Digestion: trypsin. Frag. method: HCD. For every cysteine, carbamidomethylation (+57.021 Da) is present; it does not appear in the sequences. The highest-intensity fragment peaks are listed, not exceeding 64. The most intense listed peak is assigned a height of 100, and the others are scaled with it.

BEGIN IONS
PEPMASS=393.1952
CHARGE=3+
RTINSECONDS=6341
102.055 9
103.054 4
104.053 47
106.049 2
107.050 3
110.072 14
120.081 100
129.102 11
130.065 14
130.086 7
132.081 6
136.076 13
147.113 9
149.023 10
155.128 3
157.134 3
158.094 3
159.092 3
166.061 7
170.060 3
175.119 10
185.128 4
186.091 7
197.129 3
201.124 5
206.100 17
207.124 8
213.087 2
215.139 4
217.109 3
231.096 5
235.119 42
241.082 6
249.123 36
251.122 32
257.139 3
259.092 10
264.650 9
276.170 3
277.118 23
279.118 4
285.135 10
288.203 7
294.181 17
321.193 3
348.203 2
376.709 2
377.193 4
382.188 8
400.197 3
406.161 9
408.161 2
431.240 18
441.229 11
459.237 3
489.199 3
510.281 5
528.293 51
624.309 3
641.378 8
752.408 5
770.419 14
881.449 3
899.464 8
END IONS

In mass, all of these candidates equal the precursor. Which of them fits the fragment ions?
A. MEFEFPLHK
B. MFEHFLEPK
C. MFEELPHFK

Candidate C, MFEELPHFK. Count the b and y ions that match: 5 for A, 5 for B and 11 for C.

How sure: 99%
Fragment assignments:
102.055 E immonium
104.053 M immonium
110.072 H immonium
120.081 F immonium
129.102 y1-H2O+
130.086 y1-NH3+
147.113 y1+
207.124 PH-CO internal
231.096 EE-CO internal
235.119 PH internal
241.082 EE-H2O internal
249.123 FE-CO internal
251.122 a2+
257.139 HF-CO internal
259.092 EE internal
264.650 y4++
276.170 y2-H2O+
277.118 FE internal
279.118 b2+
285.135 HF internal
294.181 y2+
321.193 y5++
348.203 LPH internal
376.709 y6-H2O++
382.188 PHF internal
406.161 FEE internal
408.161 b3+
431.240 y3+
441.229 y7-H2O++
510.281 y4-H2O+
528.293 y4+
641.378 y5+
752.408 y6-H2O+
770.419 y6+
881.449 y7-H2O+
899.464 y7+